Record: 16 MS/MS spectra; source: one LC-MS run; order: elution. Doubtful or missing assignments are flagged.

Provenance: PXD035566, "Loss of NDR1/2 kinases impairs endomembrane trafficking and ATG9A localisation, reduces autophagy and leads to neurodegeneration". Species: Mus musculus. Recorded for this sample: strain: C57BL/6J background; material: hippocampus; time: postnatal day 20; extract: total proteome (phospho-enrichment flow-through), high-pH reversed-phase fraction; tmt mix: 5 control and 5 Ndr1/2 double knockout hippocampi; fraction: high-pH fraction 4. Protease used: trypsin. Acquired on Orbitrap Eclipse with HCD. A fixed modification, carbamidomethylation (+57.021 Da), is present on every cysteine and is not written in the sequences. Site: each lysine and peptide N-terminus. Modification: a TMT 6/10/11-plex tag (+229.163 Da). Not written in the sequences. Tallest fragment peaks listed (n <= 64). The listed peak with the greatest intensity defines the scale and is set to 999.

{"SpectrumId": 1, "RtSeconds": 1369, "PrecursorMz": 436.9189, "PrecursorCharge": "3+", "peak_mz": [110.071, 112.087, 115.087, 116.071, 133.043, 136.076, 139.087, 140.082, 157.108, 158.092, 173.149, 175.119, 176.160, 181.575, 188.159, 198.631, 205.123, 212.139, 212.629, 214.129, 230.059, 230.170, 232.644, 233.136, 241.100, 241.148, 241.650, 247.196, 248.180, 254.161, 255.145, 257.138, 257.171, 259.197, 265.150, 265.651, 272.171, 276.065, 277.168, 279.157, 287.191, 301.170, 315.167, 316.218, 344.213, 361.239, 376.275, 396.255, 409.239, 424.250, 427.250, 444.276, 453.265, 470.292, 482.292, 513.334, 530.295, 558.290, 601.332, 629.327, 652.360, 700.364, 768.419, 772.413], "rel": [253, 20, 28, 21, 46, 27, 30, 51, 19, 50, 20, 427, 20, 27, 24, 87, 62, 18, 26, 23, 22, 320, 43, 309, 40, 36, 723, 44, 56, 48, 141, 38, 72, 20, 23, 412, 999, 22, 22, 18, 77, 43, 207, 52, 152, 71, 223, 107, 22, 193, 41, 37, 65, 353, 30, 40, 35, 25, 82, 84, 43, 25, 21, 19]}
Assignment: GHIN[Deamidated]GSHK (70%)
Precursor neutral mass: 1307.735 Da
Ion assignments:
tag ion 230.170
imm(H) 110.071
y1 376.275
b2 424.250
a2 396.255
b1 287.191
y2^2+ 257.171
b4 652.360
y2 513.334
b2^2+ 212.629
a1 259.197
y5 772.413

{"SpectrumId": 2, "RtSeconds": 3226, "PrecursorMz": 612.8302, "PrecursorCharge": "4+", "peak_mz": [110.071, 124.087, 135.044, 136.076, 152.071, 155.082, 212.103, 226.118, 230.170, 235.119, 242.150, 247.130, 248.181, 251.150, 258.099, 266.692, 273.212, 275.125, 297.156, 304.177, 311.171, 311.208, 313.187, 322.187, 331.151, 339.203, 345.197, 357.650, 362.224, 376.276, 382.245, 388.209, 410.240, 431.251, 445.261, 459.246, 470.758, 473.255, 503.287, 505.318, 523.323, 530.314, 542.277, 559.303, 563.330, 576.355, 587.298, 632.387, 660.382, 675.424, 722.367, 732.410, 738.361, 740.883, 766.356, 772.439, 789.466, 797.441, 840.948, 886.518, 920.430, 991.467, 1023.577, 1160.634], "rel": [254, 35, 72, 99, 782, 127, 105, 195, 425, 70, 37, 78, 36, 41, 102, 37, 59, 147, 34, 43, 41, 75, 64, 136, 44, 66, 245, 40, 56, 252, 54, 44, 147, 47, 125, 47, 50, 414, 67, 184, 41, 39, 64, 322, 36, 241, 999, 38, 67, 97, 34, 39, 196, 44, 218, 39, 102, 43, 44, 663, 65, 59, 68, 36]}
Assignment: DQNYP[Oxidation]GAIAIHHPNVAEK (25%)
Precursor neutral mass: 2447.292 Da
Ion assignments:
b3 587.298
y6 886.518
tag ion 230.170
b2 473.255
a3 559.303
imm(H) 110.071
y1 376.276
b1 345.197
y3 576.355
y2 505.318
internal-HH 275.125
internal-AIH 322.187
a2 445.261
internal-PN 212.103
y5 789.466
imm(Y) 136.076
y4 675.424
internal-HH-28 247.130
internal-HP 235.119
y7 1023.577
y7-18^2+ 503.287
b6 920.430
internal-GAIA 313.187
b7 991.467
internal-AIHH 459.246
internal-IHH 388.209
internal-PNV 311.171
internal-IH 251.150
y5-17 772.439
internal-GAI 242.150
y8 1160.634

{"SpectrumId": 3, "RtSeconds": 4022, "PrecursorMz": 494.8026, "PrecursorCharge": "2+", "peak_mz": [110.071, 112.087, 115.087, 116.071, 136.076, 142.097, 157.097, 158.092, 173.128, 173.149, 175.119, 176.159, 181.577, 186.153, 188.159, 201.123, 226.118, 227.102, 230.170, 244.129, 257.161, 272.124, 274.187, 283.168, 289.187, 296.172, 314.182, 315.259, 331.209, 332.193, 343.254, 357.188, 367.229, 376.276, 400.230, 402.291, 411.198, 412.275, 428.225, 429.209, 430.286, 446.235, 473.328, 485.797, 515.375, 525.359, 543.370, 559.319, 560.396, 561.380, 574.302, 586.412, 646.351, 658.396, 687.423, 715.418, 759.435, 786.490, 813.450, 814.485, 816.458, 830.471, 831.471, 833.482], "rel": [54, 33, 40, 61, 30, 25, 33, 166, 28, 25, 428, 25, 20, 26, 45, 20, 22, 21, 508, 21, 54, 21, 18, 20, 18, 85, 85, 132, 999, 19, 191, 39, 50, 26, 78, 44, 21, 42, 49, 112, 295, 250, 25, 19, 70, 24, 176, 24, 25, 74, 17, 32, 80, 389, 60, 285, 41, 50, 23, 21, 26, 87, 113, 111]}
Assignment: LSLN[Deamidated]GVR (99%)
Modified residues: deamidation on N4
Precursor neutral mass: 987.591 Da
Ion assignments:
y3 331.209
tag ion 230.170
y1 175.119
b4 658.396
b2 430.286
b5 715.418
y4 446.235
b1 343.254
b3 543.370
y1-17 158.092
a1 315.259
y4-17 429.209
y3-17 314.182
y6 646.351
a3 515.375
a5 687.423
y2-17 257.161
a6 786.490
y4-18 428.225
a2 402.291
b2-18 412.275
imm(R-17) 112.087
internal-GV 157.097
internal-SL-28 173.128
y5 559.319
b3-18 525.359
b6 814.485
internal-N[Deamidated]GV 272.124
internal-SL 201.123
prec-18^2+ 485.797
y2 274.187

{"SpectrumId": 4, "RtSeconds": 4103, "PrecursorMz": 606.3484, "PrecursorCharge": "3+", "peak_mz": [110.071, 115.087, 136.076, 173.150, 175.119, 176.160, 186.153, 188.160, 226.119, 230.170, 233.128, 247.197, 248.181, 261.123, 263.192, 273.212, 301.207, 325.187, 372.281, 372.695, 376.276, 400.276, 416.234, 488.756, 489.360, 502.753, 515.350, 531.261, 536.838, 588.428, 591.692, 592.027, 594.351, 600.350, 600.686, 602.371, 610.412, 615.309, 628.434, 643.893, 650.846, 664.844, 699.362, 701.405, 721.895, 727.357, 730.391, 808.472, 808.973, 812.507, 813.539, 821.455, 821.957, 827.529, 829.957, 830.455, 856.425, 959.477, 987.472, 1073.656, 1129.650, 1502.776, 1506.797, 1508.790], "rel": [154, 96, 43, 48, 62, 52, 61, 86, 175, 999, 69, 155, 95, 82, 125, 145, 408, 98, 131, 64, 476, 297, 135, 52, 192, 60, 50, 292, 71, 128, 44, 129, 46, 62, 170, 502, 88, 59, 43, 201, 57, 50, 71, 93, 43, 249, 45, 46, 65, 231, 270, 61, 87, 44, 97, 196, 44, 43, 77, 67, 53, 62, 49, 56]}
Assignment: ADDGRP[Oxidation]FPQVIK (75%)
Precursor neutral mass: 1816.023 Da
Ion assignments:
tag ion 230.170
y1 376.276
b1 301.207
b3 531.261
y5 813.539
b5-17 727.357
y9^2+ 643.893
y2 489.360
a1 273.212
b2 416.234
y3 588.428
internal-PQV 325.187
y10^2+ 701.405
b7-17 987.472
y7 1073.656
b5^2+ 372.695
prec-18^3+ 600.350
b7^2+ 502.753
b9^2+ 615.309
b10^2+ 664.844

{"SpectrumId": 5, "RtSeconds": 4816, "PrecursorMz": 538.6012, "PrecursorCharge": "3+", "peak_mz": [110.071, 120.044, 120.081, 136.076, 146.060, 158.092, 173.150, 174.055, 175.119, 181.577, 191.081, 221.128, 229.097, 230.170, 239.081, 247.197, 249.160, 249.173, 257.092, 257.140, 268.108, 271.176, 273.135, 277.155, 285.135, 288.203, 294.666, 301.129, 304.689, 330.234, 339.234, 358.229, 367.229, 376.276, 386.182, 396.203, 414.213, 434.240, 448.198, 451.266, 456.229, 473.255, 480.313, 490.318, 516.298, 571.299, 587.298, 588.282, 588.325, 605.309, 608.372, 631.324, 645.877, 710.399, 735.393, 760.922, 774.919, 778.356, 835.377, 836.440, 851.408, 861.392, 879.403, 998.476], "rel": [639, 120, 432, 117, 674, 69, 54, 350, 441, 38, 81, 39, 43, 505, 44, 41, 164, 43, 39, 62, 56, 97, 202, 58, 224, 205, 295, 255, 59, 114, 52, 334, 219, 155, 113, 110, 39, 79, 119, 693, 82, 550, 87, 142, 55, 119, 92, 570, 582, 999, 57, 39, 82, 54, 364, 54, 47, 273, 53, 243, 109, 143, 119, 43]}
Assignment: QDDW[Trp->Kynurenin]TFHYLR (90%)
Modified residues: oxidation to kynurenine on W4
Precursor neutral mass: 1612.782 Da
Ion assignments:
y3 451.266
imm(H) 110.071
y4 588.325
b3 588.282
b2 473.255
tag ion 230.170
y1 175.119
imm(F) 120.081
y5 735.393
b1 358.229
y4^2+ 294.666
b4 778.356
internal-HY 301.129
y6 836.440
internal-FH 285.135
y2 288.203
internal-HY-28 273.135
internal-YL-28 249.160
b5-18 861.392
internal-FHY 448.198
y4-17 571.299
b5 879.403
imm(Y) 136.076
a1 330.234
internal-TFH 386.182
a5 851.408
y2-17 271.176
b2-17 456.229
y3-17 434.240
y1-17 158.092
internal-FH-28 257.140
internal-YL 277.155
internal-HYL 414.213

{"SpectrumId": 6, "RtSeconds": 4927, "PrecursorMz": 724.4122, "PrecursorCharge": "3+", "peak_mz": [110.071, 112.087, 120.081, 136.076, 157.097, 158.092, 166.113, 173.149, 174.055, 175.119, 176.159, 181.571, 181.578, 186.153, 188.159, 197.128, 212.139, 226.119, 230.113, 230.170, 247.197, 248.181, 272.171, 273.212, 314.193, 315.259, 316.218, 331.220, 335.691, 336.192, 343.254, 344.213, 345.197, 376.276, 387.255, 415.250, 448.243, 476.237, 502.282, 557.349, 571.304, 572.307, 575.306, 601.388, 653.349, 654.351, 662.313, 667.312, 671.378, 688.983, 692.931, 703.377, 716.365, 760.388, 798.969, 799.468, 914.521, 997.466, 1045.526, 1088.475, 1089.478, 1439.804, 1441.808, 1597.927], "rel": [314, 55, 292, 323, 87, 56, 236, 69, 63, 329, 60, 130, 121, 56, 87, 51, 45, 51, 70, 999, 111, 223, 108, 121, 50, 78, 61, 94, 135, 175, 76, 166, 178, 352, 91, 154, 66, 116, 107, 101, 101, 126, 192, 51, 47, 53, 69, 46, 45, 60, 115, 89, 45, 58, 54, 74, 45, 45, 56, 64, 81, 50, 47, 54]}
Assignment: N[Deamidated]MVPQQALVIREGEK (30%)
Precursor neutral mass: 2170.215 Da
Ion assignments:
tag ion 230.170
y1 376.276
b3 575.306
b1 345.197
b2 476.237
y12^2+ isotope 799.468
a2 448.243
imm(R-17) 112.087
y12^2+ 798.969
b4-18 654.351

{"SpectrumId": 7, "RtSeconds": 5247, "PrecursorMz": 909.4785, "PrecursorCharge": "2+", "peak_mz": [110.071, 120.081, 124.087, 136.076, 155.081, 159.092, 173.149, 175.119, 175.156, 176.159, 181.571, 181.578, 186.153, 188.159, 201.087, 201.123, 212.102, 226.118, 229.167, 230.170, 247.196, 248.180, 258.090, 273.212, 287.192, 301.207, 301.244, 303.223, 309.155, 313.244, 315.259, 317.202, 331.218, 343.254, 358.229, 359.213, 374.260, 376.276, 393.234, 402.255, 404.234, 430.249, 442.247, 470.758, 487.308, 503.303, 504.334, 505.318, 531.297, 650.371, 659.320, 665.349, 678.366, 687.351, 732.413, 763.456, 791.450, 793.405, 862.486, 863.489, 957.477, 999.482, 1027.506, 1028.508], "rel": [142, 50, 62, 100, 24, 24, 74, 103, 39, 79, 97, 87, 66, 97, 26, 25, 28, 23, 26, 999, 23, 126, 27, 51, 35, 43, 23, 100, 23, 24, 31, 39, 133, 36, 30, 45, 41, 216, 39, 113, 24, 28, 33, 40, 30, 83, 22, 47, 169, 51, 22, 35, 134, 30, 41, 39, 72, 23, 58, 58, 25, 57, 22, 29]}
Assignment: TAEFLAYQCEK (99%)
Modified residues: only the fixed ones
Precursor neutral mass: 1816.942 Da
Peptide ends: one end was not made by the enzyme
Ion assignments:
tag ion 230.170
y1 376.276
b3 531.297
b4 678.366
b1 331.218
b2 402.255
a1 303.223
imm(Y) 136.076
a3 503.303
b5 791.450
b6 isotope 863.489
b6 862.486
a4 650.371
imm(F) 120.081
y2 505.318
a2 374.260
a5 763.456
y3 665.349
y2-18 487.308
y4 793.405
y6 1027.506

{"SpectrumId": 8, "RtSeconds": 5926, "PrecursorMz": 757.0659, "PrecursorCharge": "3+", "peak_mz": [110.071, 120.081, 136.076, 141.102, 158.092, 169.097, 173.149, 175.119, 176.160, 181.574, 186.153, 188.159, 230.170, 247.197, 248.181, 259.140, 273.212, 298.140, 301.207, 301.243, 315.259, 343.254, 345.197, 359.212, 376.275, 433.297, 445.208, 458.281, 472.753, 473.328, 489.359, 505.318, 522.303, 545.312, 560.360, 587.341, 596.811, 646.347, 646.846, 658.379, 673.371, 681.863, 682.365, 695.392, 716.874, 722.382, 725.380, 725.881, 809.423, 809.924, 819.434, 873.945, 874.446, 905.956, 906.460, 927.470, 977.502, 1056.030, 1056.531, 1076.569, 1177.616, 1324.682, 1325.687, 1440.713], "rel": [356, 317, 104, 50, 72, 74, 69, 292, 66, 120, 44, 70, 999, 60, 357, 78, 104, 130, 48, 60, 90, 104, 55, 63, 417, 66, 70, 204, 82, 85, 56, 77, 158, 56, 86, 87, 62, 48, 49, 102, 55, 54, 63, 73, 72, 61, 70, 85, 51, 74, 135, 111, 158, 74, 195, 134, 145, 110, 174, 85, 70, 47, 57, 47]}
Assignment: IDSQRDFTVASPAEFVTR at M+1 (99%)
Modified residues: only the fixed ones
Precursor neutral mass: 2268.176 Da (M+1 peak)
Ion assignments:
tag ion 230.170
imm(F) 120.081
y1 175.119
b2 458.281
y8 906.460
y4 522.303
b14^2+ isotope 874.446
y9 977.502
y7 819.434
b6-17 927.470
internal-PAE 298.140
b14^2+ 873.945
b1 343.254
a1 315.259
b11^2+ isotope 725.881
y10 1076.569
b6^2+ 472.753
y2-17 259.140
y16^2+ 905.956
b13^2+ isotope 809.924
y1-17 158.092
b11^2+ 725.380
y11 1177.616
internal-PAEF 445.208
b10^2+ isotope 682.365
b8^2+ 596.811
y6 722.382
y12 isotope 1325.687
b3 545.312
b4 673.371
b10^2+ 681.863
b13^2+ 809.423
b9^2+ isotope 646.846
b9^2+ 646.347
y12 1324.682

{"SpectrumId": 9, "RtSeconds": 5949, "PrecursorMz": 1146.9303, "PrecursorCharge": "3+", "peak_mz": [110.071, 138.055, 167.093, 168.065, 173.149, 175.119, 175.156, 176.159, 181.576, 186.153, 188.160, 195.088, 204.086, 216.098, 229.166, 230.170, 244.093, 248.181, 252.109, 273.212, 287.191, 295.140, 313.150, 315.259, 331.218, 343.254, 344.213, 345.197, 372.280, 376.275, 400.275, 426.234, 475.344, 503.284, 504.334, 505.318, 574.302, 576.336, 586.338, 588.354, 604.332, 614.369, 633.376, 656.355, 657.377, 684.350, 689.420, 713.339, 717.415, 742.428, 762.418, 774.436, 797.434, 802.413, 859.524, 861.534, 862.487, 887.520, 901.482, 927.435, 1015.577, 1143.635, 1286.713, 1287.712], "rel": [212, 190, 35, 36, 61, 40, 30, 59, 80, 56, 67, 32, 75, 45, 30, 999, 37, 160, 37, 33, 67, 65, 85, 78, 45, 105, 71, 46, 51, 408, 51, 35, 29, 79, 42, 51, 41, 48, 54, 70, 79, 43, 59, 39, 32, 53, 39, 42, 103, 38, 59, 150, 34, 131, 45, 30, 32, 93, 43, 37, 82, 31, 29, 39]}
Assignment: LCTLGLQQENGHNESQIPSQIVEQEK at M+1 (95%)
Modified residues: only the fixed ones
Precursor neutral mass: 3437.769 Da (M+1 peak)
Ion assignments:
tag ion 230.170
y1 376.275
imm(H) 110.071
b5 774.436
b1 343.254
b4 717.415
b6 887.520
internal-PSQ 313.150
b7 1015.577
b3 604.332
b2 503.284
a1 315.259
internal-PSQ-18 295.140
y3 633.376
y4 762.418
y2 505.318
a3 576.336
a6 859.524
y9 isotope 1287.712
a4 689.420
internal-SQIP 426.234
b8 1143.635
y9 1286.713

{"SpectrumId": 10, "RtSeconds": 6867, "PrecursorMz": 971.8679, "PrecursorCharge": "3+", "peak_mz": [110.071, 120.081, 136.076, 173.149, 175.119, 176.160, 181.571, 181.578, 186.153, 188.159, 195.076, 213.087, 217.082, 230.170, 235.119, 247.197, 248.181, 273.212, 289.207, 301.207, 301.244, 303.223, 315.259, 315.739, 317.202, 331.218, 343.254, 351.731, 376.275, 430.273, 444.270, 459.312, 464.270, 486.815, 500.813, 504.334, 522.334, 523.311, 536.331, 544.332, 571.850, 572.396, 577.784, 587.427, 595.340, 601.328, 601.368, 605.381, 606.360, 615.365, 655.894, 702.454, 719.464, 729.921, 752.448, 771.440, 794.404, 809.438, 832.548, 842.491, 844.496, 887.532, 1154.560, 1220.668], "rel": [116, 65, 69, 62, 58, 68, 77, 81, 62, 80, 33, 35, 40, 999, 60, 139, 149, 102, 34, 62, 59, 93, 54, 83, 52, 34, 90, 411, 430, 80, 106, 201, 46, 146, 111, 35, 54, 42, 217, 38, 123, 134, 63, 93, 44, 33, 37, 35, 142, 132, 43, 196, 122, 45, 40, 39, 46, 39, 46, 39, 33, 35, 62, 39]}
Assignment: KN[Deamidated]GQLAASVETAGDSELFLM[Oxidation]K (75%)
Precursor neutral mass: 2912.582 Da
Ion assignments:
tag ion 230.170
y1 376.275
b2^2+ 351.731
b6^2+ 536.331
y2-64 459.312
b2 702.454
b8-18^2+ 606.360
y3-64 572.396
b8^2+ 615.365
b7^2+ 571.850
y4-64 719.464
b5^2+ 500.813
b4^2+ 444.270
b1 587.427
imm(F) 120.081
y5-64 832.548
b9-18^2+ 655.894
y2 523.311
y9-64 1220.668
b4 887.532

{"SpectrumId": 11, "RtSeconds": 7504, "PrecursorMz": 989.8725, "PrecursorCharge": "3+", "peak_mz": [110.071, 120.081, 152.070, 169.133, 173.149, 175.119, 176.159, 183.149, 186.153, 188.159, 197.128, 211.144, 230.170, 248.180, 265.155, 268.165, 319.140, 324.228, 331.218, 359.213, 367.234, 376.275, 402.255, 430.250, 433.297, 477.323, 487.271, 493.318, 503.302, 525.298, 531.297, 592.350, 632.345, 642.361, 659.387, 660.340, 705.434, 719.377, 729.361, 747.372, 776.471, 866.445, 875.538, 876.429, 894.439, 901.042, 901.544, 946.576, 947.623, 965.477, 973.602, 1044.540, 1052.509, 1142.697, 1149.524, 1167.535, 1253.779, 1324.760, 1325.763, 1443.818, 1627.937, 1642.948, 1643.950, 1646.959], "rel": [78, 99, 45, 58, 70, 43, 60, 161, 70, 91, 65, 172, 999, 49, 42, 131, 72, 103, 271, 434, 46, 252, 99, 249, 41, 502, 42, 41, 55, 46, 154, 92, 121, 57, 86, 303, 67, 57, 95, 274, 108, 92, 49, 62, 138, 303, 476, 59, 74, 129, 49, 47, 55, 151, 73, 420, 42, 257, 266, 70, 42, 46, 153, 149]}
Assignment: EATESFASDP[Oxidation]ILYRPVAVALDTK (70%)
Precursor neutral mass: 2966.596 Da
Ion assignments:
tag ion 230.170
y2 477.323
y14^2+ isotope 901.544
b1 359.213
b9 1167.535
b4 660.340
y14^2+ 901.042
b5 747.372
a1 331.218
y1 376.275
b2 430.250
b3 531.297
y9 1142.697
b6 894.439
internal-PVA 268.165
b7 965.477
a4 632.345
y5 776.471
a2 402.255
imm(F) 120.081
b5-18 729.361
y3 592.350
a6 866.445
internal-P[Oxidation]ILYR 659.387
b9-18 1149.524
y4 705.434
internal-PV 197.128
b6-18 876.429
y7 946.576
internal-PV-28 169.133
a5 719.377
a3 503.302
b8 1052.509
y6 875.538
internal-PVAV 367.234

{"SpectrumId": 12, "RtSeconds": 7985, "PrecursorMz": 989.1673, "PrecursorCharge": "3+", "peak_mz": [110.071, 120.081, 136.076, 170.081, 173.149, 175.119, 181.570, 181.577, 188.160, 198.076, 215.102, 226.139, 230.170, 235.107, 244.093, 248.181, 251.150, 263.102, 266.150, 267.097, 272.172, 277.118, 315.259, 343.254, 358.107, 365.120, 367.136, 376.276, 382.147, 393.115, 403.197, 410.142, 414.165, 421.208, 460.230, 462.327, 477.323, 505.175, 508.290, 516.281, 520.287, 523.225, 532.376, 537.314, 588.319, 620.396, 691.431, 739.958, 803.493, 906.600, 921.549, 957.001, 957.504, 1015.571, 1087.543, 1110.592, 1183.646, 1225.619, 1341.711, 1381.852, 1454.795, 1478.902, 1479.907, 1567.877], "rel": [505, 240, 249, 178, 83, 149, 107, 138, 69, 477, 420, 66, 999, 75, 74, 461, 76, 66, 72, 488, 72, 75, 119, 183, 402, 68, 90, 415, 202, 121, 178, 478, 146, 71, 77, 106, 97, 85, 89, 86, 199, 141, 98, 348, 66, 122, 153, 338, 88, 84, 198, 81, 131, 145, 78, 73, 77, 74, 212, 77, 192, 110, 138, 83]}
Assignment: GDHLFLCPAPGPGPPAPEDMVHLRR (30%) or QETLQEEITSLQSSVQ[Deamidated]HYEEK (10%) or QETLQEEITSLQ[Deamidated]SSVQHYEEK (5%)
Precursor neutral mass: 2964.480 Da
Ion assignments for the first candidate:
tag ion 230.170
imm(H) 110.071
imm(F) 120.081
y1 175.119

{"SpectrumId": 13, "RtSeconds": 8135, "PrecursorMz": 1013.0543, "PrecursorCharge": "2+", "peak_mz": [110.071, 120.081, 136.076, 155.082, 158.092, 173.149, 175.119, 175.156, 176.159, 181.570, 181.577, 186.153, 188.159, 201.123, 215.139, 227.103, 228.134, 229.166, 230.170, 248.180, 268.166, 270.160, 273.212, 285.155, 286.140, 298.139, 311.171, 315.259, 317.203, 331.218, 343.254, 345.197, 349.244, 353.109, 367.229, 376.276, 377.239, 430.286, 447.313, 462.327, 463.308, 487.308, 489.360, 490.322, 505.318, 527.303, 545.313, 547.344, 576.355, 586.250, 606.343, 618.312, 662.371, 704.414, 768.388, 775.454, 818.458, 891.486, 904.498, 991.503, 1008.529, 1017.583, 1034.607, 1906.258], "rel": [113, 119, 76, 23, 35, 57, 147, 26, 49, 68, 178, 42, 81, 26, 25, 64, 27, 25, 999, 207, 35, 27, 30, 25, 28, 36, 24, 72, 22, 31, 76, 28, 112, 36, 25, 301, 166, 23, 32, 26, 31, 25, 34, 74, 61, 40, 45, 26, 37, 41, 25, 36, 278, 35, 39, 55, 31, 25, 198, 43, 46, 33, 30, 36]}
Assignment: FLGDIEIW[Trp->Kynurenin]NQAEK (90%)
Modified residues: oxidation to kynurenine on W8
Precursor neutral mass: 2024.094 Da
Ion assignments:
tag ion 230.170
y1 376.276
b4 662.371
b6 904.498
b1 377.239
imm(F) 120.081
a1 349.244
b2 490.322
y2 505.318
b5 775.454
y6 1008.529
y6-17 991.503
y3 576.355
y4 704.414
b7 1017.583
y5 818.458
internal-LGD 286.140
a2 462.327
b3 547.344
y2-18 487.308

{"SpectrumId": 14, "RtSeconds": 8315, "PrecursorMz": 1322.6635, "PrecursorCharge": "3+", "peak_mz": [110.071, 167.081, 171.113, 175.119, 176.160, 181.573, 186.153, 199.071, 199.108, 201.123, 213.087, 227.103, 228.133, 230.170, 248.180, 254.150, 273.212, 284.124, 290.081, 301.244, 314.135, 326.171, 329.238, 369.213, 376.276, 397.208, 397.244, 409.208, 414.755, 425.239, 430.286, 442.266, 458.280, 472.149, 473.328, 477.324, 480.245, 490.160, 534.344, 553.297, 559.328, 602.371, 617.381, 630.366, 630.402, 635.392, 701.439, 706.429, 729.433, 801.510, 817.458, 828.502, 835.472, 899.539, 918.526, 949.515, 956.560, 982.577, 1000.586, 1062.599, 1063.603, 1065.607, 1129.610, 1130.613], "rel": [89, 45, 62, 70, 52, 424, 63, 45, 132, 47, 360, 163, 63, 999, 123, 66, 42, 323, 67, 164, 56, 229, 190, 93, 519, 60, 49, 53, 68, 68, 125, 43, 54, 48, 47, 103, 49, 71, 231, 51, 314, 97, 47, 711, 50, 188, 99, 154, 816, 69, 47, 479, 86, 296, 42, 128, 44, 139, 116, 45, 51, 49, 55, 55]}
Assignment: VTEAVVATM[Oxidation]PEGLTPDLVQEACESELNEATGTK at M+2 (90%) or VTEAVVATM[Oxidation]PEGLTPDLVQ[Deamidated]EACESELNEATGTK at M+1 (5%)
Modified residues: oxidation on M9
Precursor neutral mass: 3964.969 Da (M+2 peak)
Ion assignments for the first candidate:
tag ion 230.170
b5 729.433
b4 630.366
y1 376.276
b6 828.502
internal-PD 213.087
internal-PEG 284.124
b3 559.328
b7 899.539
y3 534.344
internal-PDL 326.171
b1 329.238
y4 635.392
a1 301.244
internal-PE 227.103
y5 706.429
b8-18 982.577
internal-TP 199.108
y7 949.515
b2 430.286
b8 1000.586
y2 477.324
a5 701.439
a4 602.371
internal-GLTP 369.213
y6 835.472
internal-EACE 490.160
internal-PDLV 425.239
internal-CE 290.081
internal-VQ 228.133
internal-AV 171.113
internal-PEGL 397.208
internal-TPD 314.135
b9-18 isotope 1130.613
b9-18 1129.610
y8 isotope 1063.603
internal-PDLVQ 553.297
y4-18 617.381
y6-18 817.458
y8 1062.599

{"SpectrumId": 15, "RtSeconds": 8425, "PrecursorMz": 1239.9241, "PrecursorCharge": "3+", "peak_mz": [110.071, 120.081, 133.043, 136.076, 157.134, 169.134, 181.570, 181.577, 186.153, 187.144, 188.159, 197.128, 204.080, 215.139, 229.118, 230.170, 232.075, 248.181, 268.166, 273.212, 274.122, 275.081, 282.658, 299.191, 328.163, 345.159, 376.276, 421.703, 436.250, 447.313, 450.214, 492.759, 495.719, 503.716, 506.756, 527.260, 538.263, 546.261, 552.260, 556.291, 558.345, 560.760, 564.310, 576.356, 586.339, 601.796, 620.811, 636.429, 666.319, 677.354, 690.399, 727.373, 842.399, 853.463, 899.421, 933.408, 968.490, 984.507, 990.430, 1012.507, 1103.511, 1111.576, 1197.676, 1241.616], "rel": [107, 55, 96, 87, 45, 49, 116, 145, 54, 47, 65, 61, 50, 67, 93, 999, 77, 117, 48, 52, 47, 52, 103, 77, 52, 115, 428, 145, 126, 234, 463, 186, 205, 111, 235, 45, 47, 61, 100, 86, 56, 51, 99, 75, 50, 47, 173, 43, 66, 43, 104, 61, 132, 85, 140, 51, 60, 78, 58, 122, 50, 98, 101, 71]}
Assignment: no peptide assigned
Precursor neutral mass: 3716.750 Da

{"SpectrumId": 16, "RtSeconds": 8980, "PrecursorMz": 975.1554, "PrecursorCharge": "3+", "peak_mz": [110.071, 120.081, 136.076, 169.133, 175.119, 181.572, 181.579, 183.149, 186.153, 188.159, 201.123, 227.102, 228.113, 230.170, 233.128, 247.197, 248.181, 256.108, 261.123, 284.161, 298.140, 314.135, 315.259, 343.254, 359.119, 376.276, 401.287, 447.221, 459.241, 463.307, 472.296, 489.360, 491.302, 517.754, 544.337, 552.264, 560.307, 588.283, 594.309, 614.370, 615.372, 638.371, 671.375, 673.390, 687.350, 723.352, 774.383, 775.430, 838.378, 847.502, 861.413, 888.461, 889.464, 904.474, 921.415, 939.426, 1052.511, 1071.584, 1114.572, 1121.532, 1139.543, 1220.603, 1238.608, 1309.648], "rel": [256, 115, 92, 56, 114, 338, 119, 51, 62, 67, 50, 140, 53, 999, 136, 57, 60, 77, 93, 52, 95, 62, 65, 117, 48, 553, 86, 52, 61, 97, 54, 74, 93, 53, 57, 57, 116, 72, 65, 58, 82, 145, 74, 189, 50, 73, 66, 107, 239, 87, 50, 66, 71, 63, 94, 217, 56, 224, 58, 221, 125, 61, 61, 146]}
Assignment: YSNEDTLSVALPYFW[Trp->Kynurenin]EHFDK (85%)
Modified residues: oxidation to kynurenine on W15
Precursor neutral mass: 2922.444 Da
Ion assignments:
tag ion 230.170
y1 376.276
imm(H) 110.071
b5 838.378
b8-18 1121.532
b6 939.426
b10 1309.648
y3 638.371
b8 1139.543
imm(F) 120.081
y4 775.430
b6-18 921.415
y2 491.302
imm(Y) 136.076
b4 723.352
b3 594.309
y5 904.474
b9-18 1220.603
b9 1238.608
b7 1052.511
internal-NED 359.119